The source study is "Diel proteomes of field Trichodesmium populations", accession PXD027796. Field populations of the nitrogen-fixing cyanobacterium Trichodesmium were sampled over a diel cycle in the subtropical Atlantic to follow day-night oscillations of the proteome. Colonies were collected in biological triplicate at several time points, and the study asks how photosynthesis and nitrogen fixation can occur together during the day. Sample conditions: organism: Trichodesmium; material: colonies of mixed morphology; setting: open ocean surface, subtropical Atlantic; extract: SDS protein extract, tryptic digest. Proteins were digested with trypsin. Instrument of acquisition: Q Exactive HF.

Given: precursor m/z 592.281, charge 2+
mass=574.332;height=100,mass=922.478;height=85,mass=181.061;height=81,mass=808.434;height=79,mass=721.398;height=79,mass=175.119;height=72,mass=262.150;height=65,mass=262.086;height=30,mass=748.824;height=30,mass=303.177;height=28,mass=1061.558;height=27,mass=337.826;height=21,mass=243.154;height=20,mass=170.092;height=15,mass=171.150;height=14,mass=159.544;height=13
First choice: NM[Oxidation]NSFSAIQR (prob. 0.99)
Modified residues: oxidation on M2 | Calculated monoisotopic mass: 1182.5452 Da | Share of listed intensity explained: 62% | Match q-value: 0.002 | Observed mass: 1182.547 Da | Residues the ladder does not order: N1-M2, S6-I8
Fragment matches: 574.332 y5, 922.478 y8, 808.434 y7, 721.398 y6, 175.119 y1, 262.086 b2, 303.177 y2